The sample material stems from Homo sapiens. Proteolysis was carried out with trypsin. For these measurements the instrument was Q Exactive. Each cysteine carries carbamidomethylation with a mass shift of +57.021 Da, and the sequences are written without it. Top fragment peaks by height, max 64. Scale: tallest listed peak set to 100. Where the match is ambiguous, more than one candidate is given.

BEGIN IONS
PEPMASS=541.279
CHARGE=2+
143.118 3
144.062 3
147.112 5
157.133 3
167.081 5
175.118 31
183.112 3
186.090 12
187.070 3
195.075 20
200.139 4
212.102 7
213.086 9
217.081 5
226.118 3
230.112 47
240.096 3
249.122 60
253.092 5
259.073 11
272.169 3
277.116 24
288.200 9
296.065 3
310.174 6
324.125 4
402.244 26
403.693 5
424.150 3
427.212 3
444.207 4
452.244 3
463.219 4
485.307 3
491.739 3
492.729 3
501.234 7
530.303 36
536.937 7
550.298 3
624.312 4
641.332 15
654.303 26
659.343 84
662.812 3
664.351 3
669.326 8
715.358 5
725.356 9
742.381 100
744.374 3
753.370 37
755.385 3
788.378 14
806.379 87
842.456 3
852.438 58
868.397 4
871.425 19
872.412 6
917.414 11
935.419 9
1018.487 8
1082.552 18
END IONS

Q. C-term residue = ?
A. K (lysine).

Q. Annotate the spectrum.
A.
y1 147.112
y2 310.174
y4 452.244
y6 654.303
y7 753.370
y8 852.438
b2 230.112
b2-H2O 212.102
b2-NH3 213.086
b9-H2O 917.414

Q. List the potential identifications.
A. TQVVSDAAYK
Chance of being right: 99%

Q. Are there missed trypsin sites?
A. No.

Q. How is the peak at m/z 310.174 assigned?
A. You are looking at y2 at m/z 310.174, which corresponds to the last 2 residues (YK), charge 1+.

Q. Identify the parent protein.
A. Nebulette (NEBL, O76041), residues 813 to 822.

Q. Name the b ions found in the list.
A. b2.